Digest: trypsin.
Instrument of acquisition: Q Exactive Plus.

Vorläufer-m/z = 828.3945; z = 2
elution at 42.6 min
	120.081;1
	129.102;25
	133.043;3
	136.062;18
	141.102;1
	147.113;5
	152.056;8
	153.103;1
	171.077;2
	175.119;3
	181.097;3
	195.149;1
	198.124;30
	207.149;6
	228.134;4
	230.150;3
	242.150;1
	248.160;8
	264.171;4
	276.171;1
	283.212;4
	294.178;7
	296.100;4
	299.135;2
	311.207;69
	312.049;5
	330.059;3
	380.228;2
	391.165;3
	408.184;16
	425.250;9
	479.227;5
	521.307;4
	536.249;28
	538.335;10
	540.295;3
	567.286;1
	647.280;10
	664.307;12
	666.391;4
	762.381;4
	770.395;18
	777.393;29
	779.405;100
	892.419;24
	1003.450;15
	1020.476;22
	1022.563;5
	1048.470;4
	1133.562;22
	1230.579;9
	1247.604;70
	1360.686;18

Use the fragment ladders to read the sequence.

Precursor m/z 828.3945 at 2+ works out to 1654.774 Da neutral mass.

y-ion series, C-terminus onward, starting at 19.018 (water plus a proton):
y1 147.113: +128.095 = K
y2 248.160: +101.047 = T
y4 479.227: +231.067 = a gap that fits A + C(+57.02) (order open)
y5 536.249: +57.022 = G
y6 664.307: +128.058 = Q
y7 777.393: +113.086 = L/I
y8 892.419: +115.026 = D
y9 1020.476: +128.057 = Q
y10 1133.562: +113.086 = L/I
y11 1247.604: +114.042 = N
y12 1360.686: +113.082 = L/I
Remainder from the last y ion to MH+: 295.10 = an unassigned stretch

Putting the steps together: [295.10]LNLQDLQG[231.067]TK. This is not a full sequence. L = Leu or Ile.

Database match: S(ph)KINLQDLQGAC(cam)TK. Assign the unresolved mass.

Gap 295.10 -> S(ph)K (295.093)
Gap 231.067 -> AC(cam) (231.068)
The peptide's calculated mass is 1654.775 Da.

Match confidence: 99%
What each peak is: 129.10 [y1-H2O], 133.04 [immonium C(cam)], 147.11 [y1], 198.12 [b2-H3PO4], 228.13 [int(IN)], 230.15 [y2-H2O], 242.15 [int(LQ)], 248.16 [y2], 296.10 [b2], 311.21 [b3-H3PO4], 391.17 [y3-NH3], 425.25 [b4-H3PO4], 479.23 [y4], 536.25 [y5], 538.34 [b5-H3PO4], 540.30 [b10-H3PO4^2], 567.29 [y10^2], 647.28 [y6-NH3], 664.31 [y6], 666.39 [b6-H3PO4], 777.39 [y7], 779.41 [parent-H3PO4^2], 892.42 [y8], 1003.45 [y9-NH3], 1020.48 [y9], 1022.56 [b9-H3PO4], 1133.56 [y10], 1230.58 [b11-H2O], 1247.60 [y11], 1360.69 [y12]